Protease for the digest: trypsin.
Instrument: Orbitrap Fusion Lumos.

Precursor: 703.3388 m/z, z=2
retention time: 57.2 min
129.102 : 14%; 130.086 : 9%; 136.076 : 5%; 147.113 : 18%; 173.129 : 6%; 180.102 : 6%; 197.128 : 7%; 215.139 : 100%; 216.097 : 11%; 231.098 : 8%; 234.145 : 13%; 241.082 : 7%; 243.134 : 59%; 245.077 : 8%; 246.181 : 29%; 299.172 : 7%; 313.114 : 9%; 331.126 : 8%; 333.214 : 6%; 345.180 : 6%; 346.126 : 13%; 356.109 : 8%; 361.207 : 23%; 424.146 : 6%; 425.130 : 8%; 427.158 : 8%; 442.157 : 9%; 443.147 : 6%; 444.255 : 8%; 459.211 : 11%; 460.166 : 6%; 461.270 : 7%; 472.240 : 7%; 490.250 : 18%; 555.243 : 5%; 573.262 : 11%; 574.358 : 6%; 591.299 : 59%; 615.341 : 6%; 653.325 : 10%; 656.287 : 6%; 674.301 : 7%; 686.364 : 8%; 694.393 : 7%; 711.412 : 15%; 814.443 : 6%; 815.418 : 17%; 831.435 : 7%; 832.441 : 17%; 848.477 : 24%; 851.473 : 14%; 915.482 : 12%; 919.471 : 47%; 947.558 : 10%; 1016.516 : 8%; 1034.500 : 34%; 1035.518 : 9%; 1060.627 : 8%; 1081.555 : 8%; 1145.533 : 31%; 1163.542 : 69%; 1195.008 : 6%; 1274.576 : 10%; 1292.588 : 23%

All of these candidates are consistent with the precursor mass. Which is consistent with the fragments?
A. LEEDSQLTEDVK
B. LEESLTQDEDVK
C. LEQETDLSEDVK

Option A.

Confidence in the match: 99%
Peak labels:
ion	m/z
a2	215.14
y10	1163.54
b2	243.13
y5	591.30
y8	919.47
y9	1034.50
y10-H2O	1145.53
y2	246.18
y3	361.21
y11	1292.59
y1	147.11
y4	490.25
y7-NH3	815.42
y7	832.44
y1-H2O	129.10
internal TED	346.13
internal SQ	216.10
internal LTED	459.21
y11-H2O	1274.58
internal DSQ-H2O	313.11
y1-NH3	130.09
internal ED	245.08
internal DSQ	331.13
internal TE	231.10
y4-H2O	472.24
internal EDSQ	460.17